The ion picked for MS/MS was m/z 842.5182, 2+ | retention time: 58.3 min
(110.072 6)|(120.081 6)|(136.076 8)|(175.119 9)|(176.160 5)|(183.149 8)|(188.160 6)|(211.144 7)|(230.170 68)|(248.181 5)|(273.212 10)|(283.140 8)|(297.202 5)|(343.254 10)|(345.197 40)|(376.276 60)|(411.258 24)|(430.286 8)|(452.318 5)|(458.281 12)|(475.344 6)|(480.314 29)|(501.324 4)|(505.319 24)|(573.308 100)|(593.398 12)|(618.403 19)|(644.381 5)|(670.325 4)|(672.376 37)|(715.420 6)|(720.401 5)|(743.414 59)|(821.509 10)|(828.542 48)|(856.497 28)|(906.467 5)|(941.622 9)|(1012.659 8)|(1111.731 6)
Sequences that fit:
* (tmt)-DLDVALPIIEK(tmt) | 0.99
Modified residues: a TMT 6/10/11-plex tag on the N-terminus and a TMT 6/10/11-plex tag on K11 | Mass error: -0.3 ppm | Source protein: Putative deoxyribonuclease TATDN3 (Tatdn3, Q3U1C6) | Protein's organism: Mus musculus | Observed mass: 1683.022 Da
Identified fragments:
(110.072 6) = ?|(120.081 6) = ?|(136.076 8) = ?|(175.119 9) = ?|(176.160 5) = ?|(183.149 8) = int(LP-CO)|(188.160 6) = ?|(211.144 7) = int(LP)|(230.170 68) = whole tag|(248.181 5) = ?|(273.212 10) = ?|(283.140 8) = ?|(297.202 5) = ?|(343.254 10) = ?|(345.197 40) = b1+|(376.276 60) = y1+|(411.258 24) = ?|(430.286 8) = a2+|(452.318 5) = ?|(458.281 12) = b2+|(475.344 6) = ?|(480.314 29) = ?|(501.324 4) = ?|(505.319 24) = y2+|(573.308 100) = b3+|(593.398 12) = ?|(618.403 19) = y3+|(644.381 5) = a4+|(670.325 4) = ?|(672.376 37) = b4+|(715.420 6) = a5+|(720.401 5) = ?|(743.414 59) = b5+|(821.509 10) = ?|(828.542 48) = y5+|(856.497 28) = b6+|(906.467 5) = ?|(941.622 9) = y6+|(1012.659 8) = y7+|(1111.731 6) = y8+

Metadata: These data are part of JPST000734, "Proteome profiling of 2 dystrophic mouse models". Sample source (organism): Mus musculus. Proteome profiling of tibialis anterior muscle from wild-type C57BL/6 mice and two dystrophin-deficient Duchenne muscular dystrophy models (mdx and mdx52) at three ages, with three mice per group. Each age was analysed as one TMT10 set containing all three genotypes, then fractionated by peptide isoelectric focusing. Sample conditions: strain: C57BL/6 background; material: tibialis anterior muscle; health: mixed: healthy and Duchenne muscular dystrophy models; time: 16 weeks of age; multiplexed genotypes: wild type, mdx, mdx52 (3 mice each); fraction: IEF fraction 17. Cleavage enzyme: trypsin. Note that the data were acquired on Q Exactive with HCD fragmentation.